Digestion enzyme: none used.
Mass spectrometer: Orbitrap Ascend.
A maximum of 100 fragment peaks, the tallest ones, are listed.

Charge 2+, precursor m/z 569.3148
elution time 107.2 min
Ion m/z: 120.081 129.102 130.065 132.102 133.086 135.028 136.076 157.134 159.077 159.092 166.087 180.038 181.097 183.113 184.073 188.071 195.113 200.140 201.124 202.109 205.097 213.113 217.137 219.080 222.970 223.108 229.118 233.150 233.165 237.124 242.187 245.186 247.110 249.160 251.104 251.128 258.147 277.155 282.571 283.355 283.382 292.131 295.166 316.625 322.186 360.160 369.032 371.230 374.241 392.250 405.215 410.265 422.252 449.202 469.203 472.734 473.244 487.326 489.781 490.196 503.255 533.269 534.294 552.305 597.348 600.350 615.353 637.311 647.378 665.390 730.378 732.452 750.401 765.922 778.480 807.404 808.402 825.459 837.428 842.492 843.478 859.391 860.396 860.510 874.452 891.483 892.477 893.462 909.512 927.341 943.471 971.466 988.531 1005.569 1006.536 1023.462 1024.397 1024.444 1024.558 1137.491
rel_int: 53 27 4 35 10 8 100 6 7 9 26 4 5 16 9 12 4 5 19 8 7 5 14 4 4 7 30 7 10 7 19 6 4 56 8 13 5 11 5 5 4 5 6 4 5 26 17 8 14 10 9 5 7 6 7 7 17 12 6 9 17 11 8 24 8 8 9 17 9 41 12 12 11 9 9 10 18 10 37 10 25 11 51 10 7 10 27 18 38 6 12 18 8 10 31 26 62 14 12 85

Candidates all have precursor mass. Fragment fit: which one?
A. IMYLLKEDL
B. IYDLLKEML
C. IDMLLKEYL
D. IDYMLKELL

C = IDMLLKEYL. Matches among the b and y ions: 3 for A, 4 for B, 12 for C and 7 for D.

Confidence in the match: confident
Annotation:
132.102 y1
295.166 y2
552.305 y4
665.390 y5
778.480 y6
909.512 y7
1024.558 y8
229.118 b2
360.160 b3
473.244 b4
843.478 b7
1006.536 b8
277.155 y2-H2O
534.294 y4-H2O
647.378 y5-H2O
892.477 y7-NH3
825.459 b7-H2O
988.531 b8-H2O
201.124 a2
371.230 internal LKE
136.076 imm Y